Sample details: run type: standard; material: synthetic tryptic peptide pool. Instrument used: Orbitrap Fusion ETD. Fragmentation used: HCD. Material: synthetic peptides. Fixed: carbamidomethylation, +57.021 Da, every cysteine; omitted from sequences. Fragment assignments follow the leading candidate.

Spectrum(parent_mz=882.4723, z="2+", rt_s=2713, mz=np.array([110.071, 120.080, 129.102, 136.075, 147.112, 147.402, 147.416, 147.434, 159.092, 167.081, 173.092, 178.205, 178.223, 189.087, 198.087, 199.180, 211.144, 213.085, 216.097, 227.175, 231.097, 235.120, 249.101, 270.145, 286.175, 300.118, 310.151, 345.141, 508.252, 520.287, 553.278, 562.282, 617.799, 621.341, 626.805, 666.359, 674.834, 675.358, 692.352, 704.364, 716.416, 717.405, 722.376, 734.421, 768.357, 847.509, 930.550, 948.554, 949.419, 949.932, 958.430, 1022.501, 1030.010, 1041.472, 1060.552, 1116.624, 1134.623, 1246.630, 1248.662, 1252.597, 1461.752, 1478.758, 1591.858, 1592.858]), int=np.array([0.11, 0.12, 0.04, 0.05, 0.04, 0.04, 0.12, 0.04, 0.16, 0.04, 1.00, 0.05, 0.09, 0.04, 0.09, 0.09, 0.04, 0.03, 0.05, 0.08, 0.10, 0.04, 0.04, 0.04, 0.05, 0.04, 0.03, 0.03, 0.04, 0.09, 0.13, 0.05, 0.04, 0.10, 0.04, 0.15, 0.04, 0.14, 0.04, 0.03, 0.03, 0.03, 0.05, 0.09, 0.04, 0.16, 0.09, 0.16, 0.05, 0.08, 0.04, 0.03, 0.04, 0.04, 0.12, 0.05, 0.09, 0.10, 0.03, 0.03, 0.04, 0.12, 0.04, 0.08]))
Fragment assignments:
  173.092 y2
  159.092 W immonium
  847.509 b8
  948.554 b9
  666.359 b12-H2O++
  675.358 b12++
  1478.758 b13
  110.071 H immonium
  231.097 int(TE)
  621.341 int(PHSSVL)
  198.087 int(NT-H2O)
  199.180 a2
  930.550 b9-H2O
  734.421 b7
  1134.623 b10
  227.175 b2
  1116.624 b10-H2O
  216.097 int(NT)
  286.175 y3
  508.252 int(PHSSV)
  211.144 int(LP)
  235.120 int(PH)
  1591.858 b14
  1461.752 b13-NH3
  345.141 int(NTE)
  716.416 b7-H2O
  1248.662 b11
  213.085 int(TE-H2O)
Candidate sequences: {"LLPHSSVLTWNTEIPG": "99%"}
Modifications: none | Molecular formula: C81H126N20O24 | Explained intensity: 61% | Termini: one end was not made by the enzyme